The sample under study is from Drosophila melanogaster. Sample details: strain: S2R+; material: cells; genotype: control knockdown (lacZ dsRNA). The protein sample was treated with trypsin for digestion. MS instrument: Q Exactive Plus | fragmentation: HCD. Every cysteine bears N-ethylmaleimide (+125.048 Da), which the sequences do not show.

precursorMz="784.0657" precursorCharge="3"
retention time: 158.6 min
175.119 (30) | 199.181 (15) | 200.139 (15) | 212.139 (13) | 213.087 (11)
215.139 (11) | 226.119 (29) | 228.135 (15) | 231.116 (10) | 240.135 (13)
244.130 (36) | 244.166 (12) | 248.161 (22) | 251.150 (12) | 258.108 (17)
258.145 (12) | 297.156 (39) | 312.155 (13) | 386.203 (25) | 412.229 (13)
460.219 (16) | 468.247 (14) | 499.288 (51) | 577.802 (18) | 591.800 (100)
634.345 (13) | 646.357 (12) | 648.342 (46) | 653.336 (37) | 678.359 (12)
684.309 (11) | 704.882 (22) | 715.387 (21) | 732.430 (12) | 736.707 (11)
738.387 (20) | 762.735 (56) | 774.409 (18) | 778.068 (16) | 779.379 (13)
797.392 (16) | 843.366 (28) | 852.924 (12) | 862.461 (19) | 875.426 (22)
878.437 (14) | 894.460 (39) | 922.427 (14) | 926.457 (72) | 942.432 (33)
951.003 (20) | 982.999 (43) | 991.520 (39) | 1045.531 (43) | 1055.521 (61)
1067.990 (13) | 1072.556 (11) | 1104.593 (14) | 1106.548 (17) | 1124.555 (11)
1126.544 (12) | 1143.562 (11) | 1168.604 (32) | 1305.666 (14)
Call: AADKIFNDGIHILVNM(+15.99)NGYTK
Reliability: 0.99
Formula: C104H164N28O32S
Precursor mass error: -1.5 ppm
Source protein: UDP-N-acetylglucosamine--peptide N-acetylglucosaminyltransferase 110 kDa subunit (sxc, Q7KJA9)
Protein's organism: Drosophila melanogaster
Marked peaks:
- internal-DK, 244.130
- y2, 248.161
- internal-IH, 251.150
- b3, 258.108
- b4, 386.203
- y4, 468.247
- b5, 499.288
- b11²⁺, 591.800
- b6, 646.357
- b12²⁺, 648.342
- y11²⁺, 653.336
- b13²⁺, 704.882
- y19³⁺, 736.707
- y13²⁺, 738.387
- precursor-CH4SO³⁺, 762.735
- precursor-H2O³⁺, 778.068
- y7, 843.366
- y15²⁺, 852.924
- b8, 875.426
- y8-CH4SO, 878.437
- y16-CH4SO²⁺, 894.460
- y16²⁺, 926.457
- y8, 942.432
- y17-CH4SO²⁺, 951.003
- y17²⁺, 982.999
- y9-CH4SO, 991.520
- b10, 1045.531
- y9, 1055.521
- y10, 1168.604
- y11, 1305.666